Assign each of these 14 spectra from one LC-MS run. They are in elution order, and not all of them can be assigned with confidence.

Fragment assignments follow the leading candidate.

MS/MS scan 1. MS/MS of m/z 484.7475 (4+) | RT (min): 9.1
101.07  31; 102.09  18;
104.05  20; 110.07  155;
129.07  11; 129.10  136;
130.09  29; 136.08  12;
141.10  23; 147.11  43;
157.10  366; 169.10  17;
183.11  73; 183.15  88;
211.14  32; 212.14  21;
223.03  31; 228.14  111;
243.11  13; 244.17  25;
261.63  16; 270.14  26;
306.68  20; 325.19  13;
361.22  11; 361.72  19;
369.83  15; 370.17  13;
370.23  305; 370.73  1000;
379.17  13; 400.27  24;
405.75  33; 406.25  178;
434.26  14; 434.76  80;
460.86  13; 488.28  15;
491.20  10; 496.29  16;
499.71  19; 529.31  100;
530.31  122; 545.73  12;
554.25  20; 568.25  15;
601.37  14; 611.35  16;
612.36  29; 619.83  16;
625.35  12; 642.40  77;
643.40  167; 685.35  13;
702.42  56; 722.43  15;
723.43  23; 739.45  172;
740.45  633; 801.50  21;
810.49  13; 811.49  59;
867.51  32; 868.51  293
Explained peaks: 147.11 -> y1, 488.28 -> y4, 601.37 -> y5, 702.42 -> y6, 801.50 -> y7, 619.83 -> y11++, 685.35 -> y12++, 499.71 -> b9++, 568.25 -> b10++, 379.17 -> b10+++, 129.10 -> y1-H2O, 130.09 -> y1-NH3, 212.14 -> b2-CH4SO, 491.20 -> b9-NH3++, 101.07 -> Q immonium, 104.05 -> M immonium, 110.07 -> H immonium
Call: KM(+15.99)PGHMGNEHVTIQNVK
Posterior probability: 75%
Alternative assignments: KMPGHM(+15.99)GNEHVTIQNVK (15%)
Localization is not certain.
Organism: Saccharomyces cerevisiae

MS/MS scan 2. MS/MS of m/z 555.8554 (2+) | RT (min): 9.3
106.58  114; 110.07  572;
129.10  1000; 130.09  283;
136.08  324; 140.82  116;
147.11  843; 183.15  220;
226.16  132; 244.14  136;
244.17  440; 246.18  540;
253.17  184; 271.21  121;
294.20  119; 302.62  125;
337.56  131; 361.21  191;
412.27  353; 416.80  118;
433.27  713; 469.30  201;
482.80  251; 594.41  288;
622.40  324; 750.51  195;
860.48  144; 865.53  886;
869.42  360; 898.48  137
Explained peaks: 147.11 -> y1, 246.18 -> y2, 361.21 -> y3, 412.27 -> b4, 622.40 -> b6, 750.51 -> b7, 865.53 -> b8, 433.27 -> b8++, 482.80 -> b9++, 129.10 -> y1-H2O, 130.09 -> y1-NH3, 594.41 -> a6
Call: RGVVPIKDVK
Posterior probability: 99%
Alternative assignments: none close
Formula: C50H91N15O13
Calculated mass: 1109.6921 Da
Organism: Saccharomyces cerevisiae
Stretches of unproven order: R1-V4, P5-I6

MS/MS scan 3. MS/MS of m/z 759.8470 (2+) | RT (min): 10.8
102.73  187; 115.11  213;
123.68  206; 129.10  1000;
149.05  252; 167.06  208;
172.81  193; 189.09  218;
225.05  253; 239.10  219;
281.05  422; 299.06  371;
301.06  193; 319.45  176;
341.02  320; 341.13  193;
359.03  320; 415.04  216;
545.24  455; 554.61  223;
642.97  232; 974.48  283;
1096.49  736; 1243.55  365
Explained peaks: 974.48 -> y8, 545.24 -> b5, 1243.55 -> b11, 189.09 -> a2
Call: SEDGRPPQNDFKE
Posterior probability: 60%
Alternative assignments: none close

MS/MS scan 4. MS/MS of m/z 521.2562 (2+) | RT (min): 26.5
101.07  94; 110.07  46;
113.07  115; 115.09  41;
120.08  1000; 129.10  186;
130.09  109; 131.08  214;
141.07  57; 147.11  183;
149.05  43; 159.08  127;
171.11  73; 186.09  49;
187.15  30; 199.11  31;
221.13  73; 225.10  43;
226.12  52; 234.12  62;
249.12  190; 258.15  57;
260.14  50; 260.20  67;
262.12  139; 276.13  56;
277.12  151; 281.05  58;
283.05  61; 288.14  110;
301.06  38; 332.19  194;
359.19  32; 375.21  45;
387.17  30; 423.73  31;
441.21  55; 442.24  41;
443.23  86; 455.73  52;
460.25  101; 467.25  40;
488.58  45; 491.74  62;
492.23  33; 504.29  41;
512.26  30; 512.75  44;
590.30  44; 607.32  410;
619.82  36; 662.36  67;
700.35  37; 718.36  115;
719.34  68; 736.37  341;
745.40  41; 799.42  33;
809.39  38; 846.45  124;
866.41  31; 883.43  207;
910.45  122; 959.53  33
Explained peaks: 147.11 -> y1, 332.19 -> y3, 460.25 -> y4, 607.32 -> y5, 736.37 -> y6, 883.43 -> y7, 159.08 -> b2, 129.10 -> y1-H2O, 130.09 -> y1-NH3, 258.15 -> y2-NH3, 442.24 -> y4-H2O, 443.23 -> y4-NH3, 590.30 -> y5-NH3, 718.36 -> y6-H2O, 719.34 -> y6-NH3, 866.41 -> y7-NH3, 141.07 -> b2-H2O, 288.14 -> b3-H2O, 131.08 -> a2, 186.09 -> internal-QG, 221.13 -> internal-TF-CO, 249.12 -> internal-TF, 277.12 -> internal-FE, 101.07 -> Q immonium, 120.08 -> F immonium
Call: GTFEFQGQK
Posterior probability: 99%
Alternative assignments: none close
Formula: C47H68N12O15
Calculated mass: 1040.4927 Da
Organism: Saccharomyces cerevisiae
Stretches of unproven order: G1-T2, G7-Q8

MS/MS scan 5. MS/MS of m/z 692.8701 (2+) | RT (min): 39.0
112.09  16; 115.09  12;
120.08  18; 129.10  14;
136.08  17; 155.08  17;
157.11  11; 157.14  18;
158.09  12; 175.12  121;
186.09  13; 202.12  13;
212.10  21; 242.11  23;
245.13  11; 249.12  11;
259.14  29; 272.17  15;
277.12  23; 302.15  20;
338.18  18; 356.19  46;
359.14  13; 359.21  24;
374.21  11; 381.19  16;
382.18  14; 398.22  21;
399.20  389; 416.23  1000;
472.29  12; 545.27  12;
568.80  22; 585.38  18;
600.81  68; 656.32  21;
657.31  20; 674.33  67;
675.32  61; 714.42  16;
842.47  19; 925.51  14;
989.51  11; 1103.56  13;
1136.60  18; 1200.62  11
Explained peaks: 175.12 -> y1, 272.17 -> y2, 359.21 -> y3, 472.29 -> y4, 585.38 -> y5, 714.42 -> y6, 842.47 -> y7, 989.51 -> y8, 1103.56 -> y9, 1200.62 -> y10, 600.81 -> y10++, 157.11 -> y1-H2O, 158.09 -> y1-NH3, 925.51 -> y8-CH4SO, 1136.60 -> y10-CH4SO, 157.14 -> a2, 112.09 -> R-NH3 immonium
Call: AIPNM(+15.99)QELLSPR
Posterior probability: 90%
Alternative assignments: none close
Formula: C59H101N17O19S
Calculated mass: 1383.7180 Da
Organism: Saccharomyces cerevisiae
Stretches of unproven order: A1-I2

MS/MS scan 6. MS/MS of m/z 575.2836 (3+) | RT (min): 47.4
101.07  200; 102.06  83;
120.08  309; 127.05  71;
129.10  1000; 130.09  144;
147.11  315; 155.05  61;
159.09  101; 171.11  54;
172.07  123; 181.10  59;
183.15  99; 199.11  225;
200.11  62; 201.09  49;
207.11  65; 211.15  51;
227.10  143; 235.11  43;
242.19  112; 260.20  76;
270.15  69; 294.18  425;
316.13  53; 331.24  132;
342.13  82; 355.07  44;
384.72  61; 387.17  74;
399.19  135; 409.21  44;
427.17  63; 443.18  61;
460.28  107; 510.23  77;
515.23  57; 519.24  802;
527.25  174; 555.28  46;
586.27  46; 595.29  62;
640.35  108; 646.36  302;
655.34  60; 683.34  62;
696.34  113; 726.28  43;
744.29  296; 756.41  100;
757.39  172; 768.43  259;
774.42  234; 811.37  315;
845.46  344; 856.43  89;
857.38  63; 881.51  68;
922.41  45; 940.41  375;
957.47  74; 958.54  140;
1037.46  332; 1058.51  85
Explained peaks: 147.11 -> y1, 260.20 -> y2, 856.43 -> y8, 957.47 -> y9, 1058.51 -> y10, 172.07 -> b2, 129.10 -> y1-H2O, 130.09 -> y1-NH3, 242.19 -> y2-H2O, 155.05 -> b2-NH3, 102.06 -> E immonium, 120.08 -> F immonium
Call: GNLSFFTTGTDEHGLK
Posterior probability: 90%
Alternative assignments: none close
Formula: C76H114N20O26
Calculated mass: 1722.8213 Da
Organism: Saccharomyces cerevisiae
Stretches of unproven order: G1-N2, L3-F6, G9-G14
Likely co-fragmented peptide: IPEDTWDFK, charge 2, m/z 575.78; its peaks: 211.15 -> b2, 294.18 -> y2, 409.21 -> y3, 595.29 -> y4, 696.34 -> y5, 811.37 -> y6, 857.38 -> b7, 940.41 -> y7, 1037.46 -> y8

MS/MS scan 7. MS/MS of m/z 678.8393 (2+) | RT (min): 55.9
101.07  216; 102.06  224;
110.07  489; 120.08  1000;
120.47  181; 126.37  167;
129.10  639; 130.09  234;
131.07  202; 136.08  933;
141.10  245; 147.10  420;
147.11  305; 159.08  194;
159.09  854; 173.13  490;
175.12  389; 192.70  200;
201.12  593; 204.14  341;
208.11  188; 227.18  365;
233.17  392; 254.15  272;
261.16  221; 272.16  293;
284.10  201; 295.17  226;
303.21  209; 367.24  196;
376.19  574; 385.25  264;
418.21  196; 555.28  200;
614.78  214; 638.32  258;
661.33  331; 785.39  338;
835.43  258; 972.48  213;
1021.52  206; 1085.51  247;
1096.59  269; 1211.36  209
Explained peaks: 147.11 -> y1, 204.14 -> y2, 638.32 -> y6, 785.39 -> y7, 1085.51 -> y9, 159.08 -> b2, 272.16 -> b3, 129.10 -> y1-H2O, 130.09 -> y1-NH3, 1021.52 -> y9-CH4SO, 254.15 -> b3-H2O, 120.08 -> F immonium, 159.09 -> W immonium
Call: TGIWNFSTVM(+15.99)GK
Posterior probability: 98%
Alternative assignments: none close
Formula: C61H93N15O18S
Calculated mass: 1355.6544 Da
Organism: Saccharomyces cerevisiae
Stretches of unproven order: T1-G2, W4-N5, S7-M10

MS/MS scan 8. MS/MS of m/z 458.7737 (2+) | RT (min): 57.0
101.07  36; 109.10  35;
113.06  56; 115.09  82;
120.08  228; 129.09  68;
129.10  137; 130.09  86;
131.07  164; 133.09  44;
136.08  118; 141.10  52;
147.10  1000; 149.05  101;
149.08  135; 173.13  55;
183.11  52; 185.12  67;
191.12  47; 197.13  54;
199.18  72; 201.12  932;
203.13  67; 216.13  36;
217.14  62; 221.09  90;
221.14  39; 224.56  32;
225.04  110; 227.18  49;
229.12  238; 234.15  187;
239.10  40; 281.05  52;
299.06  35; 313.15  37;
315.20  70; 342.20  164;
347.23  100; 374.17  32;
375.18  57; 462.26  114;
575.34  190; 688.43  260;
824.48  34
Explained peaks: 234.15 -> y2, 347.23 -> y3, 462.26 -> y4, 575.34 -> y5, 688.43 -> y6, 229.12 -> b2, 342.20 -> b3, 129.10 -> y1-H2O, 130.09 -> y1-NH3, 216.13 -> y2-H2O, 201.12 -> a2, 199.18 -> internal-LL-CO, 227.18 -> internal-LL
Call: DLLLDISK
Posterior probability: 99%
Alternative assignments: none close
Formula: C41H73N9O14
Calculated mass: 915.5277 Da
Organism: Saccharomyces cerevisiae
Stretches of unproven order: D1-L2, S7-K8

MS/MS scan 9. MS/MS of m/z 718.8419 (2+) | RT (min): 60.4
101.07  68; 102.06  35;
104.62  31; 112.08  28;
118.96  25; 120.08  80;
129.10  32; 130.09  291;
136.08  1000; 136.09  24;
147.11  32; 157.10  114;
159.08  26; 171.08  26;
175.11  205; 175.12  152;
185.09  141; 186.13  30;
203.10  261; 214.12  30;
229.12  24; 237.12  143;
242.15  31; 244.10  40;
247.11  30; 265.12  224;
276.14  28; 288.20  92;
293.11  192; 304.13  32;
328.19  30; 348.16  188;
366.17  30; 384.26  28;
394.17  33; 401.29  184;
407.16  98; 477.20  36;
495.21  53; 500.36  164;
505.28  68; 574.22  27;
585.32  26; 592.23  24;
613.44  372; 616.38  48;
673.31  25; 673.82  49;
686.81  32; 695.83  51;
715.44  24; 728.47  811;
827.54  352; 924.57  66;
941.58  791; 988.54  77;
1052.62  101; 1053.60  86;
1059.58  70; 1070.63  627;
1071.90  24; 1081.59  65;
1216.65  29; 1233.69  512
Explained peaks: 147.11 -> y1, 505.28 -> y4, 129.10 -> y1-H2O, 130.09 -> y1-NH3, 102.06 -> E immonium, 120.08 -> F immonium
Call: NPSELEFDPFNK
Posterior probability: 60%
Alternative assignments: none close
Likely co-fragmented peptide: TTYENVDLVLIR, charge 2, m/z 718.39; its peaks: 203.10 -> b2, 288.20 -> y2, 366.17 -> b3, 401.29 -> y3, 495.21 -> b4, 500.36 -> y4, 613.44 -> y5, 728.47 -> y6, 827.54 -> y7, 941.58 -> y8, 1070.63 -> y9, 1233.69 -> y10

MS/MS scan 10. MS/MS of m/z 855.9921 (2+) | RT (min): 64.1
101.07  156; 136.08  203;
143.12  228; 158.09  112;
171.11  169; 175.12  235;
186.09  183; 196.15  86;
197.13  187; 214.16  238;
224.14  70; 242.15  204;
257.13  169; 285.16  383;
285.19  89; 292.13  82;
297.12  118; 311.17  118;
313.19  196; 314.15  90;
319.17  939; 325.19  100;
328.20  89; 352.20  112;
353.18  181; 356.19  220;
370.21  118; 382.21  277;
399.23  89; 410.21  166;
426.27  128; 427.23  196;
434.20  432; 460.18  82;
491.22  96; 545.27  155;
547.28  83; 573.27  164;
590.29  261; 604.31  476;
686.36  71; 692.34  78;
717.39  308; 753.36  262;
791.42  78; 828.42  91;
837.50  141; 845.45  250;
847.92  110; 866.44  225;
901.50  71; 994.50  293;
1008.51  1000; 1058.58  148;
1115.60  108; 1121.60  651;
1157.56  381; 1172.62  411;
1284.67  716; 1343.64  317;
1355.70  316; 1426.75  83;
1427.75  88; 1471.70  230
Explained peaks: 1058.58 -> y8, 1115.60 -> y9, 242.15 -> b2, 370.21 -> b3, 1172.62 -> b10, 224.14 -> b2-H2O, 352.20 -> b3-H2O, 353.18 -> b3-NH3, 214.16 -> a2, 101.07 -> Q immonium, 136.08 -> Y immonium
Call: LQQLLGELNYVRHK
Posterior probability: 90%
Alternative assignments: none close
Formula: C77H127N23O21
Calculated mass: 1709.9577 Da
Stretches of unproven order: L1-Q2, E7-Y10, V11-K14
Likely co-fragmented peptide: QIQWYQLYVNSDR, charge 2, m/z 856.93; its peaks: 175.12 -> y1, 491.22 -> y4, 590.29 -> y5, 753.36 -> y6, 866.44 -> y7, 994.50 -> y8, 1157.56 -> y9, 1343.64 -> y10, 1471.70 -> y11

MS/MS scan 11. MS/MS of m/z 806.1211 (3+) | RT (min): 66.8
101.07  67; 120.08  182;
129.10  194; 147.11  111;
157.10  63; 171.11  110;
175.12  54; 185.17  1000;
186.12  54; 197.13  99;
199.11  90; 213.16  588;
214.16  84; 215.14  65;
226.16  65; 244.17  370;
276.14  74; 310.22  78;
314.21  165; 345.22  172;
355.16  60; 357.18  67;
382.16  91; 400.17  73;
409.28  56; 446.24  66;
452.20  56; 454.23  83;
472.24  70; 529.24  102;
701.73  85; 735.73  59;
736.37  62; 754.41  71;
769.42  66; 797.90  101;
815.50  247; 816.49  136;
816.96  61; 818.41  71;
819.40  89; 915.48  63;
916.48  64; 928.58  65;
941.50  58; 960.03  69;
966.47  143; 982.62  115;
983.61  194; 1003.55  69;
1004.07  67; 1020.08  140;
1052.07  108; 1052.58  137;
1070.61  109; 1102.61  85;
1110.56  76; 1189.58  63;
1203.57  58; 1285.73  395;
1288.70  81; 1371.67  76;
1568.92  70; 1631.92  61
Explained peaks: 147.11 -> y1, 244.17 -> y2, 345.22 -> y3, 815.50 -> y7, 928.58 -> y8, 1285.73 -> y11, 1631.92 -> y14, 960.03 -> y17++, 1003.55 -> y18++, 1052.07 -> y19++, 1102.61 -> y20++, 213.16 -> b2, 314.21 -> b3, 129.10 -> y1-H2O, 226.16 -> y2-H2O, 1020.08 -> y19-CH4SO++, 736.37 -> b14-NH3++, 185.17 -> a2, 171.11 -> internal-VA, 197.13 -> internal-IT-H2O, 199.11 -> internal-TP, 215.14 -> internal-IT, 276.14 -> internal-M(+15.99)K, 472.24 -> internal-PSSTV, 120.08 -> F immonium
Call: VITPSSTVAM(+15.99)KPMELPFIITPK
Posterior probability: 90%
Alternative assignments: none close
Formula: C111H186N24O31S2
Calculated mass: 2415.3157 Da
Organism: Saccharomyces cerevisiae
Stretches of unproven order: V1-I2, S6-V8, A9-K11, P12-E14, P16-I19

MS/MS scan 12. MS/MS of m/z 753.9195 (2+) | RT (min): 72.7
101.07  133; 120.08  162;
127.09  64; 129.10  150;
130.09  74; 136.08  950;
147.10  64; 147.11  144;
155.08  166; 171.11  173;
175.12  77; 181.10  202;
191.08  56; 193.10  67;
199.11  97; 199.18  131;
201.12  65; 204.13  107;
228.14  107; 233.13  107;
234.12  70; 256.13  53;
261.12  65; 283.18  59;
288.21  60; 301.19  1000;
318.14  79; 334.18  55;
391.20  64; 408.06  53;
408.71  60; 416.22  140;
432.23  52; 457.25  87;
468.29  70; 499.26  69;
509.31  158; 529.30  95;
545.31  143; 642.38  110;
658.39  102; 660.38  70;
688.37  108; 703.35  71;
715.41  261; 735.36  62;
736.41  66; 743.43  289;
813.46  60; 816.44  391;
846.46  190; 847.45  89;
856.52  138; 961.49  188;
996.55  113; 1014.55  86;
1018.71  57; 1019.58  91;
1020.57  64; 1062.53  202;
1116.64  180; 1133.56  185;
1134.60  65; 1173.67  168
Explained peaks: 147.11 -> y1, 204.13 -> y2, 301.19 -> y3, 416.22 -> y4, 529.30 -> y5, 642.38 -> y6, 743.43 -> y7, 856.52 -> y8, 1019.58 -> y9, 1116.64 -> y10, 1173.67 -> y11, 171.11 -> b2, 334.18 -> b3, 391.20 -> b4, 129.10 -> y1-H2O, 130.09 -> y1-NH3, 283.18 -> y3-H2O, 688.37 -> y13-H2O++, 847.45 -> b8-H2O, 127.09 -> internal-GP-CO, 155.08 -> internal-GP, 233.13 -> internal-PY-CO, 261.12 -> internal-PY, 318.14 -> internal-YGP, 136.08 -> Y immonium
Call: LGYGPYLTLIDPGK
Posterior probability: 99%
Alternative assignments: none close
Formula: C72H111N15O20
Calculated mass: 1505.8130 Da
Organism: Saccharomyces cerevisiae
Stretches of unproven order: L1-G2

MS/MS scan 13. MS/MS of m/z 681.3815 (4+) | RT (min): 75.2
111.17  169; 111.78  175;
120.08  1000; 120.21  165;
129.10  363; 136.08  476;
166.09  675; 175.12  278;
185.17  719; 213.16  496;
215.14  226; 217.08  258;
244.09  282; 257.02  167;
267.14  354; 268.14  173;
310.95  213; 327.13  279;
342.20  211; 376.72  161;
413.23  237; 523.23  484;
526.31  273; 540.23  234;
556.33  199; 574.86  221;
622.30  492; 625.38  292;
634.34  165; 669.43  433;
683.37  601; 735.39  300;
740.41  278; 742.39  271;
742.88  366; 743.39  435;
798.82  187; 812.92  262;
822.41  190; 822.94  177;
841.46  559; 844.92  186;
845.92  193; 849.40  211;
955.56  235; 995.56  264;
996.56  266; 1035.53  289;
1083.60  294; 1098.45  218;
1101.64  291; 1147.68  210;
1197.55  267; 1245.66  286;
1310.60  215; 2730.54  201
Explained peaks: 175.12 -> y1, 413.23 -> y3, 526.31 -> y4, 625.38 -> y5, 740.41 -> y6, 841.46 -> y7, 1245.66 -> y10, 669.43 -> b6, 995.56 -> b9, 742.39 -> y12-H2O++, 742.88 -> y12-NH3++, 327.13 -> internal-PDN, 136.08 -> Y immonium, 743.39 -> y12-NH3++ isotope, 996.56 -> b9 isotope
Call: KINISLPDNLIQQYQLTDVLTHR
Posterior probability: 90%
Alternative assignments: none close
Formula: C121H200N34O37
Calculated mass: 2721.4814 Da
Organism: Saccharomyces cerevisiae
Stretches of unproven order: K1-L6, P7-N9, L10-Q13, Y14-L16, T21-H22

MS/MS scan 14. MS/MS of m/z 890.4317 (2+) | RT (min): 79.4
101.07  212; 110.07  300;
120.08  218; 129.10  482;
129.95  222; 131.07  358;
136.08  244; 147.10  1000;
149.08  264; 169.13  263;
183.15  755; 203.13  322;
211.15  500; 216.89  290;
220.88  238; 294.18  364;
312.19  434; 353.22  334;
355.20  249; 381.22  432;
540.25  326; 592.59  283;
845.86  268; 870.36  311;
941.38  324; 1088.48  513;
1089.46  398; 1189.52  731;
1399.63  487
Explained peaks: 870.36 -> y7, 941.38 -> y8, 1088.48 -> y9, 1189.52 -> y10, 1399.63 -> y12, 381.22 -> b4, 129.10 -> y1-H2O, 294.18 -> internal-PLT-H2O, 312.19 -> internal-PLT, 101.07 -> Q immonium, 120.08 -> F immonium, 136.08 -> Y immonium
Call: (-17.03)-QGVLPLTFANESDYDK
Posterior probability: 90%
Alternative assignments: none close
Formula: C80H118N18O28
Calculated mass: 1778.8363 Da
Organism: Saccharomyces cerevisiae
Stretches of unproven order: Q1-L4, P5-L6, N10-K16

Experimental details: Taxonomy: Saccharomyces cerevisiae. Recorded for this sample: material: mitochondria; genotype: fmp40 deletion; method: Orbitrap Exploris 480, DDA positive mode. Peptides were generated by digestion with trypsin. The fragmentation method was HCD.